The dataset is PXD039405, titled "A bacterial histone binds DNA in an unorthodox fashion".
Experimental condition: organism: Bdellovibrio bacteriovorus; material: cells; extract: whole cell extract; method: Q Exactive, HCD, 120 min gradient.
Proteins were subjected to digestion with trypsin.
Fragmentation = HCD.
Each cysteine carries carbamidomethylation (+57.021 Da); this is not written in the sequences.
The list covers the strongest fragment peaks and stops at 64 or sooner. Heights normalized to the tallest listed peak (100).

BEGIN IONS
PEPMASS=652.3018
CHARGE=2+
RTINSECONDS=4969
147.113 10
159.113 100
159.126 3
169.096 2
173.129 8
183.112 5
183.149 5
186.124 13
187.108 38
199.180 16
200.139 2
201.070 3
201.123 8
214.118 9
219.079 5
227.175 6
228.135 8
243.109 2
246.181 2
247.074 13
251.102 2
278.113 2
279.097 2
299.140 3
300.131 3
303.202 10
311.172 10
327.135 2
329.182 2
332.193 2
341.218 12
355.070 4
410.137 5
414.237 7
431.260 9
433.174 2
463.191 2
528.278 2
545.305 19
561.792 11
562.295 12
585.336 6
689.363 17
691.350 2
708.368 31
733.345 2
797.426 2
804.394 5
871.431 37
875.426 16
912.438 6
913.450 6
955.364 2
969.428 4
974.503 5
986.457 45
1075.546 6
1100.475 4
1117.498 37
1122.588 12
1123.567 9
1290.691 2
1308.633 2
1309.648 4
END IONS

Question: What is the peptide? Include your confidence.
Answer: SVMDYYNQGVK
Confidence in the match: very high
Could also be: none

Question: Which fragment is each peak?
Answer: 147.113 y1 | 159.113 a2 | 169.096 b2-H2O | 187.108 b2 | 219.079 internal-MD-CO | 243.109 internal-NQ | 246.181 y2 | 247.074 internal-MD | 251.102 internal-DY-CO | 278.113 internal-YN | 279.097 internal-DY | 299.140 internal-YY-CO | 300.131 internal-NQG | 303.202 y3 | 327.135 internal-YY | 410.137 internal-MDY | 414.237 y4-NH3 | 431.260 y4 | 433.174 b4 | 463.191 internal-YNQG | 528.278 y5-NH3 | 545.305 y5 | 708.368 y6 | 871.431 y7 | 969.428 y8-NH3 | 986.457 y8 | 1100.475 y9-NH3 | 1117.498 y9

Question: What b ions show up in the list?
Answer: b2 and b4.

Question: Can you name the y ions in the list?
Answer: y1, y2, y3, y4, y5, y6, y7, y8 and y9.